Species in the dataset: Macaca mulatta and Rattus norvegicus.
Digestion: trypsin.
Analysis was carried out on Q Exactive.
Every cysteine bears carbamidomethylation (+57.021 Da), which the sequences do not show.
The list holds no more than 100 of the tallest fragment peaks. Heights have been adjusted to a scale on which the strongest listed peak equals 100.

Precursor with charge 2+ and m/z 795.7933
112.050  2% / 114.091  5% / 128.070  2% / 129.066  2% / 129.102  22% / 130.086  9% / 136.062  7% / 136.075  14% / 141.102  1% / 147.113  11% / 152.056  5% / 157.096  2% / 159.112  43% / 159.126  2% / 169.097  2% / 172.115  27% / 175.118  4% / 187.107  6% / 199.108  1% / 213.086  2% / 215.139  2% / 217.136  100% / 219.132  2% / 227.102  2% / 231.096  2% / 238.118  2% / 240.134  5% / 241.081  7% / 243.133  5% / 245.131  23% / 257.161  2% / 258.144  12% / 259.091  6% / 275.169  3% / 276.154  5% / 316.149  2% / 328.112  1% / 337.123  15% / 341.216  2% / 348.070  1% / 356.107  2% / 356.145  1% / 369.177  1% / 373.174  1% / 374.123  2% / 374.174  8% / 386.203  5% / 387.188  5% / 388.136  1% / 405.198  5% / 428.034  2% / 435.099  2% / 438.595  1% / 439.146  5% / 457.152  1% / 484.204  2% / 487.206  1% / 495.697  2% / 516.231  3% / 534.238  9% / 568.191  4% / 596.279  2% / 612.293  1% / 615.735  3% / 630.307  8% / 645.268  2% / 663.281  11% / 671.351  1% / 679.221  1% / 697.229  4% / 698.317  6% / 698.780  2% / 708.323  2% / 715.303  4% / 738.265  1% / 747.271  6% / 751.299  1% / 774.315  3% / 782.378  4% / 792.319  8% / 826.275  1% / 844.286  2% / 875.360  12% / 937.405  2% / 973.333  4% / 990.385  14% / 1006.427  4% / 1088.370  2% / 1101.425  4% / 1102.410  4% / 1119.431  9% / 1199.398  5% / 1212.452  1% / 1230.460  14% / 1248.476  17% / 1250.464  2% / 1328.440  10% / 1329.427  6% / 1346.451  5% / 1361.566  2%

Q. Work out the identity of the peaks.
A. y1+ +K 147.113; y2+ +E 276.154; y3+ +E 405.198; y4+ +E 534.238; y5+ +E 663.281; y6+ +E 792.319; y7+ +T[Phospho] 973.333; y8+ +D 1088.370; y10+ +EE 1346.451; b2+ +MI 245.131; b3+ +E 374.174; y1-H2O+ 129.102; y1-NH3+ 130.086; y2-H2O+ 258.144; y3-H2O+ 387.188; y4-H2O+ 516.231; y5-H2O+ 645.268; y6-H2O+ 774.315; y7-H3PO4+ 875.360; y8-H3PO4+ 990.385; y8-H3PO4++ 495.697; y9-H3PO4+ 1119.431; y9-H2O+ 1199.398; y10-H3PO4+ 1248.476; y10-H2O+ 1328.440; y10-NH3+ 1329.427; y11-H3PO4+ 1361.566; a2+ 217.136; int IE-CO 215.139; int EE-CO 231.096; int EE-H2O 241.081; int IE 243.133; int EE 259.091; int EEE 388.136; int IEED 487.206

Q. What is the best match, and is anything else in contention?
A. MIEEDT[Phospho]EEEEEK
Match probability: 99%

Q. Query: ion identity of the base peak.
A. mz=217.136; ion=a2+; description=the first 2 residues (MI), charge 1+, minus CO

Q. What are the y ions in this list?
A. y1, y2, y3, y4, y5, y6, y7, y8 and y10.

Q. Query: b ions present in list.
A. b2 and b3.

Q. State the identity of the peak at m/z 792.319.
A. m/z 792.319: y6+, the last 6 residues (EEEEEK), charge 1+.